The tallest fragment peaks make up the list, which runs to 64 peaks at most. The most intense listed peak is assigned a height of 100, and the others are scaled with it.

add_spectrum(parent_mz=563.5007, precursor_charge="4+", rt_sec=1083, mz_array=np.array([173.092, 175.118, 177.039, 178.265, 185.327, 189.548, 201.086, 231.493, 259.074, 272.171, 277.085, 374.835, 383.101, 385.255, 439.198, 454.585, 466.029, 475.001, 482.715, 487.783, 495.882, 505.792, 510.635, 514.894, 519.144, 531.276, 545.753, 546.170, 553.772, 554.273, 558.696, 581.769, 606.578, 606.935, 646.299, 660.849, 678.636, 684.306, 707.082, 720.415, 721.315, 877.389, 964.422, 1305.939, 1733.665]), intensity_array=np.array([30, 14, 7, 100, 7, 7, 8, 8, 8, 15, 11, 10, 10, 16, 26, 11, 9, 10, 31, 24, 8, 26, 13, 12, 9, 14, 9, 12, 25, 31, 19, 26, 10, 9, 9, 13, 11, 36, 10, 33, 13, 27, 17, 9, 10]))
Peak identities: y_1 +R 175.118; y_7 877.389; y_7^2 439.198; y_8 +S 964.422; y_8^2 482.715; y_18^3 684.306; b_2 +AE 201.086; a_2 173.092
Rank 1: AEDAENEKETAVSPEDHSHR
ID confidence: tentative
Other contenders: none
Observed mass: 2249.974 Da

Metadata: Sample conditions: organism: Papio (baboon). Peptides were produced with trypsin as the protease. The instrument was Orbitrap Fusion Lumos, and the fragmentation method was HCD.